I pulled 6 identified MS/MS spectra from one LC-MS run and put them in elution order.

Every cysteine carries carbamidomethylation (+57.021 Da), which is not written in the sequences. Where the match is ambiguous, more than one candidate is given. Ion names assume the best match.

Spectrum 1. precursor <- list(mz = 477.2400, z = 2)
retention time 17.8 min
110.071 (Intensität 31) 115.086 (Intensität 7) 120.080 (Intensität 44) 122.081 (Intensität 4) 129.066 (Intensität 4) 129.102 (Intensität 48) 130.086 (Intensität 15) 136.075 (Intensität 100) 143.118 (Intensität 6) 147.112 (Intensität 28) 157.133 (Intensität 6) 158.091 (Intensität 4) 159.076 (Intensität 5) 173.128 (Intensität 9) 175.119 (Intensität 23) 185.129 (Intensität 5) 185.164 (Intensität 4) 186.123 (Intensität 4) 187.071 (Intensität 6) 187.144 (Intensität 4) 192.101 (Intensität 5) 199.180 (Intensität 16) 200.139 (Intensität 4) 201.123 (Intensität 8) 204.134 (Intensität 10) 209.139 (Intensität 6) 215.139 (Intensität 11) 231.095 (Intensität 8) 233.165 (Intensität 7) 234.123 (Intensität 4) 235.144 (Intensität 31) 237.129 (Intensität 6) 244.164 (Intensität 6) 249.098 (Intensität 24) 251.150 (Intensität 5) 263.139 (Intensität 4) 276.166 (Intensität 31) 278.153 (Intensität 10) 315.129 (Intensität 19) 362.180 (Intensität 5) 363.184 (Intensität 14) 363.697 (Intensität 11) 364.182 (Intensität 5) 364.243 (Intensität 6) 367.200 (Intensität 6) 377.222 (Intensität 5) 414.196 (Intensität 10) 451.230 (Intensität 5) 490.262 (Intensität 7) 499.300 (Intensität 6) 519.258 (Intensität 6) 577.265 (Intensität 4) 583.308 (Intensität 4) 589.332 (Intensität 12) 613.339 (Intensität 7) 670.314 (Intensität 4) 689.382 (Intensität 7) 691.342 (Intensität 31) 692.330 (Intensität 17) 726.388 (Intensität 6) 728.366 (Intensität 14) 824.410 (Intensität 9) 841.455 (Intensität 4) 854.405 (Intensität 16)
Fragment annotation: y1-H2O (129.102), y1-NH3 (130.086), imm Y (136.075), y1 (147.112), a2 (235.144), b2 (263.139), y2 (278.153), internal GEQ (315.129), y3 (377.222), internal GEQV (414.196), b5 (577.265), y6 (691.342), y7 (854.405)
Matches:
1) VYGEQVMK (confident)

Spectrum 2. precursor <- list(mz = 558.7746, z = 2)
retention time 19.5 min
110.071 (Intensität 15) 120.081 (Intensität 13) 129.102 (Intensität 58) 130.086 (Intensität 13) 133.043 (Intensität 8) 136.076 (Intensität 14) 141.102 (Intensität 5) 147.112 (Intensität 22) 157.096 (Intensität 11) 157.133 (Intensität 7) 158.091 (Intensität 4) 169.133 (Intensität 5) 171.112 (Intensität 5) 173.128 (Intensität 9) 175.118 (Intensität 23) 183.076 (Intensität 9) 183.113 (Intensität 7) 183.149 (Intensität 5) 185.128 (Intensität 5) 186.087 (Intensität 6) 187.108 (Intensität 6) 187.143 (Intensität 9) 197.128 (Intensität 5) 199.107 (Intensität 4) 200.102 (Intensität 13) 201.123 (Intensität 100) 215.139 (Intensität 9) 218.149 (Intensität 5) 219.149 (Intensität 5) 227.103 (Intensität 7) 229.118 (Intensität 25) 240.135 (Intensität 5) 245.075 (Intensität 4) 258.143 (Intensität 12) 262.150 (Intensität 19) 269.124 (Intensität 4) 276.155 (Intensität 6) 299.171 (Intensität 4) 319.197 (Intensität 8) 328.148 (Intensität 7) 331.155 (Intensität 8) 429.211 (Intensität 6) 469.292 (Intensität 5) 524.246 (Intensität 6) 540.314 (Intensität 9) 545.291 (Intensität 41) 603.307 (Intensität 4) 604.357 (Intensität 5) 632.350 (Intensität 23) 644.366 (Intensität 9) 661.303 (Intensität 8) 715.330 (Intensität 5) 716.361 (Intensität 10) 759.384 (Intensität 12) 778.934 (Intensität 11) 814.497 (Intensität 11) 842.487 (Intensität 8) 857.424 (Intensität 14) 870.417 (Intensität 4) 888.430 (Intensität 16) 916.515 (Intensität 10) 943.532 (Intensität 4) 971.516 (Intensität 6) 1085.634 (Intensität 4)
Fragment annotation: y1-H2O (129.102), y1-NH3 (130.086), y1 (147.112), a2 (201.123), y2 (218.149), b2 (229.118), y3 (319.197), internal PET (328.148), y5 (545.291), y6 (644.366), y7 (759.384), y8-H2O (870.417), y8 (888.430)
Matches:
1) DLEDVPETAK (confident)

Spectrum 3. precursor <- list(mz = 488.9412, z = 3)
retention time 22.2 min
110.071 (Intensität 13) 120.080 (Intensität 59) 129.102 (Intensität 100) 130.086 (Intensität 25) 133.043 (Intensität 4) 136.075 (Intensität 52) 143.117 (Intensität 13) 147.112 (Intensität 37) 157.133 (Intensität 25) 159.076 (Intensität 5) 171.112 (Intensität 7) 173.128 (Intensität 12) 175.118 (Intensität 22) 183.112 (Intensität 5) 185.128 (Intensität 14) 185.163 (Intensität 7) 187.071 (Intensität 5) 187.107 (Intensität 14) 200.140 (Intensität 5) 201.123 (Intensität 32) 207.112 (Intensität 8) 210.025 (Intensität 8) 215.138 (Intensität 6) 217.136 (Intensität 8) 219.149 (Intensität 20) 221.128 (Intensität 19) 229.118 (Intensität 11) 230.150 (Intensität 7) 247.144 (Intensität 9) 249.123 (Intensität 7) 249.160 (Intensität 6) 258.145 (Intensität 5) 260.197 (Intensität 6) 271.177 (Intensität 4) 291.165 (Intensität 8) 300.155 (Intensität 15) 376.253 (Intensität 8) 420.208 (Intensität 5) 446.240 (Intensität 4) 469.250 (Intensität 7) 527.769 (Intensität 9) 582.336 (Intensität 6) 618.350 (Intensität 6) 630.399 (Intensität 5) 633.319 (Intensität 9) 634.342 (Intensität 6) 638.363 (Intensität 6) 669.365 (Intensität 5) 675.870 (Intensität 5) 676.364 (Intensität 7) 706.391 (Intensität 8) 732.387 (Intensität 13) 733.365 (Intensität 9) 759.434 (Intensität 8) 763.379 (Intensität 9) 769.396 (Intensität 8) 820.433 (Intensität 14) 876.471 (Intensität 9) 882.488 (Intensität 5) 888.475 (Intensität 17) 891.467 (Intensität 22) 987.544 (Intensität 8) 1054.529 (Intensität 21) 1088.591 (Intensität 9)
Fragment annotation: imm F (120.080), y1-H2O (129.102), y1-NH3 (130.086), y1 (147.112), b2 (230.150), y2 (260.197), y11+++ (446.240), y6 (759.434), y7 (888.475), y8 (987.544), y9 (1088.591)
Matches:
1) KTFTVEEDRVLK (confident)
Another precursor seems to contribute: IADIYANCGITKK [z=3] - b2 (185.128), b3 (300.155), y3 (376.253), y6 (706.391), y7 (820.433), y8 (891.467), y9 (1054.529)

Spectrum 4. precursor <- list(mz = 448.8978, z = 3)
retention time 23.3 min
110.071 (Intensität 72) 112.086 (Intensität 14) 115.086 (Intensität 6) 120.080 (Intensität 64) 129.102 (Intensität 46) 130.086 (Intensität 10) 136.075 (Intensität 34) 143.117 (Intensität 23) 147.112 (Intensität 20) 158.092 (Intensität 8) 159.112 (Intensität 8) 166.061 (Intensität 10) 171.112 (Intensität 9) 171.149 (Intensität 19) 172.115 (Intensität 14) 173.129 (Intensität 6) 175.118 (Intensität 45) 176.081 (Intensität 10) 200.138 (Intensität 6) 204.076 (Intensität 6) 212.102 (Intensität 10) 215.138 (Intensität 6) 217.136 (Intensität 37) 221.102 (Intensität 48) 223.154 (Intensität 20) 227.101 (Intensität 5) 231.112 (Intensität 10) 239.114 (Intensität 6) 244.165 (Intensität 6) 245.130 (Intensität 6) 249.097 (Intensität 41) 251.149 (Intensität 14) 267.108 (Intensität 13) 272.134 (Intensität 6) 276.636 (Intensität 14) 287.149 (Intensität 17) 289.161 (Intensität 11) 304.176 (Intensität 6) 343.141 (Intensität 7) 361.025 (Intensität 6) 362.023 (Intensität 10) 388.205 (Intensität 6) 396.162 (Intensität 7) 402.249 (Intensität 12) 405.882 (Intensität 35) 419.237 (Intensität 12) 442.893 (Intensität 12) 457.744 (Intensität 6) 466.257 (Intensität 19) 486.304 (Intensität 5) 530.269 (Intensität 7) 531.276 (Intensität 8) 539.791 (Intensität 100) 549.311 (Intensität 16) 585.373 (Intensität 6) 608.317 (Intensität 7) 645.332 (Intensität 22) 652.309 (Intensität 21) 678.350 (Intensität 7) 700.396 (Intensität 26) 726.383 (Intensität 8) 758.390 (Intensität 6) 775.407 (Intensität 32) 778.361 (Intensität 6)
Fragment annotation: imm H (110.071), imm R-NH3 (112.086), imm F (120.080), y1-NH3 (158.092), y1 (175.118), internal PE (227.101), a2 (239.114), b2-H2O (249.097), b2 (267.108), y2-NH3 (272.134), b4-H2O++ (276.636), y2 (289.161), internal FR (304.176), y6++ (388.205), b3-H2O (396.162), y3 (402.249), y9+++ (405.882), p-H2O+++ (442.893), y7-NH3++ (457.744), y7++ (466.257), internal FRPE (530.269), y8-NH3++ (531.276), y8++ (539.791), y4 (549.311), y9++ (608.317), y5 (678.350), y6-NH3 (758.390), y6 (775.407), b6-H2O (778.361)
Matches:
1) EHFRPEFINR (confident)

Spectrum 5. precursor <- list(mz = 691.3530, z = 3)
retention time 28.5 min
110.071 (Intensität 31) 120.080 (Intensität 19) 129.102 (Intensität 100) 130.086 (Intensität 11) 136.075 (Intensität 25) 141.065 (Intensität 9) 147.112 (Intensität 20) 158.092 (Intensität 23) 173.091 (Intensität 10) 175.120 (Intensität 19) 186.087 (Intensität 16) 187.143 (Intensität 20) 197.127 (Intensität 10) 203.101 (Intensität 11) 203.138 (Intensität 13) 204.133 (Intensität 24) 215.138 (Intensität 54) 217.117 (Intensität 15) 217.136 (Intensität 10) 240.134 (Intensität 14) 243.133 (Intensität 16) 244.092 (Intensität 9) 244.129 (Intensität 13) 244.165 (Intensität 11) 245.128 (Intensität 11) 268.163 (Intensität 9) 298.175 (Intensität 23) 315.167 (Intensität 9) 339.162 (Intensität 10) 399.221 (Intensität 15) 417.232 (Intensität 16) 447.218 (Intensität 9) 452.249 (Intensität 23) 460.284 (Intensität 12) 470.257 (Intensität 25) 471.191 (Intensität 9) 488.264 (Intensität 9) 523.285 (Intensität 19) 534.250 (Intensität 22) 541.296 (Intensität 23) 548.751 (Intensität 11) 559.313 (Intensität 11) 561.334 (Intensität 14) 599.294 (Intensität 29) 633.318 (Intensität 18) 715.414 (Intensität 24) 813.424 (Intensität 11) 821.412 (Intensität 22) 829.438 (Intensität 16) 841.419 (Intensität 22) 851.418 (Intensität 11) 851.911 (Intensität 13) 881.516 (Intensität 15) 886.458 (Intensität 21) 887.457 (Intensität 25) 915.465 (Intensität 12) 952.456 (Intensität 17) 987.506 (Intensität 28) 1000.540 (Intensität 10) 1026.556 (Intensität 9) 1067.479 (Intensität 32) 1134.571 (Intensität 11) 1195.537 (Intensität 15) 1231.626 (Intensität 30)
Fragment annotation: imm H (110.071), imm F (120.080), y1-H2O (129.102), y1-NH3 (130.086), y1 (147.112), y2 (204.133), a2 (215.138), b2 (243.133), y3-H2O (315.167), y4 (447.218), y5 (534.250), y6 (633.318), b15++ (813.424), y8 (829.438), b7 (841.419), y16++ (851.418), y9 (886.458), y17++ (915.465), y10 (987.506), y11 (1134.571), y12 (1231.626)
Matches:
1) LEKGEFHPFTGPVVSNEGK (confident)

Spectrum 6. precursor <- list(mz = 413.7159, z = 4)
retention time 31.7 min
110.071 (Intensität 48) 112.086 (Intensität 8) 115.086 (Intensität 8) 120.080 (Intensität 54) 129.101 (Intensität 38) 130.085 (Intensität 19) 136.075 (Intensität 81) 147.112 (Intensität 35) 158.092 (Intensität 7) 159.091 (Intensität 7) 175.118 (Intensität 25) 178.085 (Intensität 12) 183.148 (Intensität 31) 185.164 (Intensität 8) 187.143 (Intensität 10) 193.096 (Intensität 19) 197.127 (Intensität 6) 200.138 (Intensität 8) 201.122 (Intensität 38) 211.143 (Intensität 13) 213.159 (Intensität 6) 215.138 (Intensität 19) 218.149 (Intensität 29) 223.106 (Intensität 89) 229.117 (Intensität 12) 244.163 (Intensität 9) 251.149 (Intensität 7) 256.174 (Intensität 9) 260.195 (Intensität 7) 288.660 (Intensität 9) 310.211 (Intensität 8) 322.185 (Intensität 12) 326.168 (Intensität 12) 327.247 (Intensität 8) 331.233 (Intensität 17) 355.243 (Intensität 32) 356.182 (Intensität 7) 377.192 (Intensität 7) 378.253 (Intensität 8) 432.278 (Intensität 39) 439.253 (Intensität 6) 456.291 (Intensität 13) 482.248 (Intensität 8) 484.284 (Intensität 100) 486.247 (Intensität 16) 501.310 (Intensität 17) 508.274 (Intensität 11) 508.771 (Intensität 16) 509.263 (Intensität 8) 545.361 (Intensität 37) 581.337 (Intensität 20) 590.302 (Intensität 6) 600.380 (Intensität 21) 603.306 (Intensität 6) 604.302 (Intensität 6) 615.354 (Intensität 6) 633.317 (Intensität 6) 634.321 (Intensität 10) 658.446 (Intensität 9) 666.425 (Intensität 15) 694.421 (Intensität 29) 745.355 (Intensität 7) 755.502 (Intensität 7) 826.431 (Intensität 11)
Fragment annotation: imm H (110.071), y1-H2O (129.101), y1-NH3 (130.085), imm Y (136.075), y1 (147.112), a2 (223.106), y2 (260.195), internal PLDI (439.253), y8++ (482.248), y7 (826.431)
Matches:
1) SYPLDIHSVQDHLK (fairly confident)
Another precursor seems to contribute: RVVEPLITLAK [z=3] - y2 (218.149), b2 (256.174), y3 (331.233), b3 (355.243), y4 (432.278), b4 (484.284), b5 (581.337), y6 (658.446), b6 (694.421), y7 (755.502)

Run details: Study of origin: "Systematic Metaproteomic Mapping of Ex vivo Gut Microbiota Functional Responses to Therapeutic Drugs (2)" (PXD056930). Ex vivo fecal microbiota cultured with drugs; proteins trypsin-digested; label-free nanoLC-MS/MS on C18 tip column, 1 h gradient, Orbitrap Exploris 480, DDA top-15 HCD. Recorded for this sample: organism: human gut metagenome; material: feces (ex vivo cultured gut microbiota). Protease: trypsin. Fragmentation by HCD; spectra measured on Orbitrap Exploris 480.